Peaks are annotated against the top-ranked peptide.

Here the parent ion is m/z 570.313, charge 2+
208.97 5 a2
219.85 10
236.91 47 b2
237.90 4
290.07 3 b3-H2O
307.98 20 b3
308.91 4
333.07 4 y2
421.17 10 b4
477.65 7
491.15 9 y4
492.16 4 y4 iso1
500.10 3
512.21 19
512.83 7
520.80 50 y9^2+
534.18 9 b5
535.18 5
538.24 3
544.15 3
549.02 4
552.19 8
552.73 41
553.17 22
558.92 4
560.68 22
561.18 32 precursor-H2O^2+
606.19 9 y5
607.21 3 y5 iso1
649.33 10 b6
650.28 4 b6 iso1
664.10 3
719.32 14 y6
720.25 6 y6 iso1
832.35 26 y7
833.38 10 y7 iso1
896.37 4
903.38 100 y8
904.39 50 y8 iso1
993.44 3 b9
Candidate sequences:
* VHALLDGTWK | 0.99
Calculated monoisotopic mass: 1138.6135 Da; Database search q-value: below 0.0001; Order not shown by the fragments: G7-T8

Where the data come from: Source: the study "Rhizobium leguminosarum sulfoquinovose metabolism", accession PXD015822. Source organism: Rhizobium cf. leguminosarum. The sample: material: whole cell lysate; treatment: sulfoquinovose. Protein digestion was performed with trypsin. The peptide ions were fragmented by CID; the mass spectrometer was LTQ Orbitrap Elite. Expect fragment mass errors of up to 0.5 m/z.